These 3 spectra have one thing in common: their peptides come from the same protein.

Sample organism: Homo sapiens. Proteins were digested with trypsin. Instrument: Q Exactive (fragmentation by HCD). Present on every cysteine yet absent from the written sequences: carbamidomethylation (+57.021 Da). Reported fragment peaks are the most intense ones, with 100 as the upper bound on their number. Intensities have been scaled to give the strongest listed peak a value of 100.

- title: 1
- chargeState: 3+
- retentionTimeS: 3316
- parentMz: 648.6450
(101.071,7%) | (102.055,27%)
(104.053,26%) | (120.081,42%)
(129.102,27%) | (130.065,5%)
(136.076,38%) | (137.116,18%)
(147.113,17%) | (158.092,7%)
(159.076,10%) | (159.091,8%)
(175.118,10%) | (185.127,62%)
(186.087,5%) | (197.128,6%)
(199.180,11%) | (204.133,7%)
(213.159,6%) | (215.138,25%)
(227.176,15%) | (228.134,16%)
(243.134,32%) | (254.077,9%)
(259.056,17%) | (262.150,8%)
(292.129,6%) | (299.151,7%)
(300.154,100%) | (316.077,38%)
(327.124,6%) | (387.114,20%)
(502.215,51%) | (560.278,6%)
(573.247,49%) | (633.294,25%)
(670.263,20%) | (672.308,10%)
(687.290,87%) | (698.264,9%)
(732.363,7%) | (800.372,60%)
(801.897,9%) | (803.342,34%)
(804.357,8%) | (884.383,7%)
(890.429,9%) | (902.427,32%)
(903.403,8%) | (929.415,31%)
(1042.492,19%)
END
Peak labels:
185.127 y1
300.154 y2
502.215 y4
573.247 y5
687.290 y6
800.372 y7
929.415 y8
1042.492 y9
672.308 b6
803.342 b7
902.427 b8
670.263 y6-NH3
158.092 internal-NA-CO
159.076 internal-AS
186.087 internal-NA
213.159 internal-VL
215.138 internal-LE-CO
228.134 internal-LN
243.134 internal-LE
292.129 internal-FGS
102.055 imm(E)
104.053 imm(M)
120.081 imm(F)
Suggested sequence: DK(+8.01)EFGSMVLELNASDDR(+10.01)
Reliability: secure, 99%
Other candidates: none found

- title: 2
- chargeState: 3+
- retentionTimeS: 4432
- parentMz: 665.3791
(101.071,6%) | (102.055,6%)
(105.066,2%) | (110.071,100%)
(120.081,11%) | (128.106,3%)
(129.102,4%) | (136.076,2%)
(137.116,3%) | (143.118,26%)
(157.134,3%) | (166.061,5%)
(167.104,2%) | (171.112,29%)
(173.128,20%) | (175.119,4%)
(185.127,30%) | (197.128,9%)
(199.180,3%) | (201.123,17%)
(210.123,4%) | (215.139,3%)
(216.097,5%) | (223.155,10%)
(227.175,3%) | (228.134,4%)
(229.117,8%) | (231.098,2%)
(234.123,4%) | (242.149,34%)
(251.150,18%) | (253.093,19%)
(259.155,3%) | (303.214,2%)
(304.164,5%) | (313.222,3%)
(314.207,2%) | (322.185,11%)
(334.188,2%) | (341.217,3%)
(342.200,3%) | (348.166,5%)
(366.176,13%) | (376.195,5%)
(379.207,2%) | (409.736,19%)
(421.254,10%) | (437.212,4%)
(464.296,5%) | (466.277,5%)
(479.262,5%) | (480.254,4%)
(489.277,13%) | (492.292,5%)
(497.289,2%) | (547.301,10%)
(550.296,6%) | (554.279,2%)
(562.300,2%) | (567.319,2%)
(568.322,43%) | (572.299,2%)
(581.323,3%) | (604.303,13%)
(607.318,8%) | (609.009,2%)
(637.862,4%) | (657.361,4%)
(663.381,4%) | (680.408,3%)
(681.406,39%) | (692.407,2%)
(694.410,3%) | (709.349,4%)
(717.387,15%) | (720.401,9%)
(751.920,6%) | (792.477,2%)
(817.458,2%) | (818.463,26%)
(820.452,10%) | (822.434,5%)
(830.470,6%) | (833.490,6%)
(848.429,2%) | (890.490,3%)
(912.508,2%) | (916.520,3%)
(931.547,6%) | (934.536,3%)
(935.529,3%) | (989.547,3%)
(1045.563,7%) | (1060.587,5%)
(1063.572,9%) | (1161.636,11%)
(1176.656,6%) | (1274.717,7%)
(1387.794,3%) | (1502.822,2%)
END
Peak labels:
185.127 y1
322.185 y2
421.254 y3
568.322 y4
681.406 y5
818.463 y6
409.736 y6^2+
931.547 y7
466.277 y7^2+
1060.587 y8
1161.636 y9
581.323 y9^2+
1274.717 y10
637.862 y10^2+
1387.794 y11
694.410 y11^2+
1502.822 y12
751.920 y12^2+
820.452 y13^2+
912.508 y15^2+
171.112 b2
242.149 b3
492.292 b5
607.318 b6
304.164 b6^2+
720.401 b7
833.490 b8
934.536 b9
1063.572 b10
1176.656 b11
657.361 b12^2+
916.520 b9-H2O
1045.563 b10-H2O
143.118 a2
464.296 a5
692.407 a7
197.128 internal-LT-H2O
199.180 internal-IL-CO
201.123 internal-DI-CO
215.139 internal-LT
223.155 internal-LH-CO
227.175 internal-IL
229.117 internal-DI
231.098 internal-TE
251.150 internal-LH
253.093 internal-HD
342.200 internal-DIL
366.176 internal-LHD
437.212 internal-ALHD
479.262 internal-LHDI
497.289 internal-HLFV
102.055 imm(E)
110.071 imm(H)
120.081 imm(F)
Suggested sequence: GLALHDILTEIHLFVHR(+10.01)
Reliability: secure, 99%
Other candidates: none found

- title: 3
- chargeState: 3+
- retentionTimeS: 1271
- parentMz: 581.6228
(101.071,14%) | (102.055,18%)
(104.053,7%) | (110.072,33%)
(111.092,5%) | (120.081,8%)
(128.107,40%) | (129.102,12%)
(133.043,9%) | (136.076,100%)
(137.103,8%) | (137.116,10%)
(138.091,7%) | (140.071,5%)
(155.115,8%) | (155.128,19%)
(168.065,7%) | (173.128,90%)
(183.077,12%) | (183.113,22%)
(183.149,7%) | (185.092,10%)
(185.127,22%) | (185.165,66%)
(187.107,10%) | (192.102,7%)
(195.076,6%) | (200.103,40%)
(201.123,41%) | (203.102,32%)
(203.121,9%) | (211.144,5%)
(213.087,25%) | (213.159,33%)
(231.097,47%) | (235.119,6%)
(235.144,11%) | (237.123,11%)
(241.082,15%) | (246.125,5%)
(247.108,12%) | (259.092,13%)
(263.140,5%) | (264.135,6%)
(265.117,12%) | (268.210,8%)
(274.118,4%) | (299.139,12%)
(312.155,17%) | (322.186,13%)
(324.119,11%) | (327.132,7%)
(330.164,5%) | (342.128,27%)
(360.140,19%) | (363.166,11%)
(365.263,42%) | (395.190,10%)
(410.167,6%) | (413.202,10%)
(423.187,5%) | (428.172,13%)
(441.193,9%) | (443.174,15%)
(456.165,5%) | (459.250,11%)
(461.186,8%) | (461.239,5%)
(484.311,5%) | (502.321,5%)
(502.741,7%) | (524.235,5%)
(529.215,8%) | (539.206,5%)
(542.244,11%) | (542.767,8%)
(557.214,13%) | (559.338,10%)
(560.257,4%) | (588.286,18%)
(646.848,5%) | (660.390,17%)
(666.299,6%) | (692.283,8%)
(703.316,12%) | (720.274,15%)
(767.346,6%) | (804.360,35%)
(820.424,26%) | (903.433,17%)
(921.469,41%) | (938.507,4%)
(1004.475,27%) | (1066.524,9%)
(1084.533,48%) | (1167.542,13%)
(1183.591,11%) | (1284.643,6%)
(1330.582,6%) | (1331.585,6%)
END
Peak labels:
155.128 y1
268.210 y2
365.263 y3
502.321 y4
559.338 y5
660.390 y6
820.424 y7
921.469 y8
461.239 y8^2+
1084.533 y9
542.767 y9^2+
1183.591 y10
1284.643 y11
201.123 b2
330.164 b3
560.257 b5
137.116 y1-H2O
484.311 y4-H2O
322.186 y6-NH3^2+
1066.524 y9-H2O
183.113 b2-H2O
312.155 b3-H2O
441.193 b4-H2O
542.244 b5-H2O
173.128 a2
342.128 internal-TEE-H2O
360.140 internal-TEE
456.165 internal-CTGH
461.186 internal-TEET
102.055 imm(E)
110.072 imm(H)
133.043 imm(C(cam))
136.076 imm(Y)
Suggested sequence: VTEETVYTCTGHPLK(+8.01)
Reliability: secure, 99%
Other candidates: none found

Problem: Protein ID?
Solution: Replication factor C subunit 5 (RFC5, P40937).

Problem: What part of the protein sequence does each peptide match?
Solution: DKEFGSMVLELNASDDR (80-96), VTEETVYTCTGHPLK (230-244), GLALHDILTEIHLFVHR (274-290).

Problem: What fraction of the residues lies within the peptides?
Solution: In residues: 49 of 340, or 14%.